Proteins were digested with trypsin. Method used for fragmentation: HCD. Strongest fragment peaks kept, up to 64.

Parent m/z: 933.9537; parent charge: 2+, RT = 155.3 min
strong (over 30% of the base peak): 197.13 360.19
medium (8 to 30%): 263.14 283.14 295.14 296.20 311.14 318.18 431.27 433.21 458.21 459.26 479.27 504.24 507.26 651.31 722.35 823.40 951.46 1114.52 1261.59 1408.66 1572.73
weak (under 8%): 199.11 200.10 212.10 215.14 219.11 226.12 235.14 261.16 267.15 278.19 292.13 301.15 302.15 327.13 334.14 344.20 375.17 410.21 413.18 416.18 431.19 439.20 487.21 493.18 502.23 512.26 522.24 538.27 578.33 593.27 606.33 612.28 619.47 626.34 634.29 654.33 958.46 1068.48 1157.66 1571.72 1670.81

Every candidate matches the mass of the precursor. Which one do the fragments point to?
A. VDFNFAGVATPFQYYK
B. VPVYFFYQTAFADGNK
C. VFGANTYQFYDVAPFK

B

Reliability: 0.99
Ion assignments: 197.13 = b2, 219.11 = AF internal, 235.14 = VY-CO internal, 261.16 = y2, 263.14 = VY internal, 267.15 = FF-CO internal, 278.19 = b3-H2O, 283.14 = YF-CO internal, 292.13 = YQ internal, 295.14 = FF internal, 296.20 = b3, 301.15 = y3-NH3, 311.14 = YF internal, 318.18 = y3, 334.14 = FAD internal, 360.19 = PVY internal, 410.21 = VYF internal, 416.18 = y4-NH3, 431.27 = a4, 433.21 = y4, 439.20 = FYQ internal, 458.21 = YFF internal, 459.26 = b4, 487.21 = y5-NH3, 504.24 = y5, 507.26 = PVYF internal, 578.33 = a5, 606.33 = b5, 634.29 = y6-NH3, 651.31 = y6, 654.33 = PVYFF internal, 722.35 = y7, 823.40 = y8, 951.46 = y9, 1114.52 = y10, 1261.59 = y11, 1408.66 = y12, 1571.72 = y13, 1572.73 = y13 isotope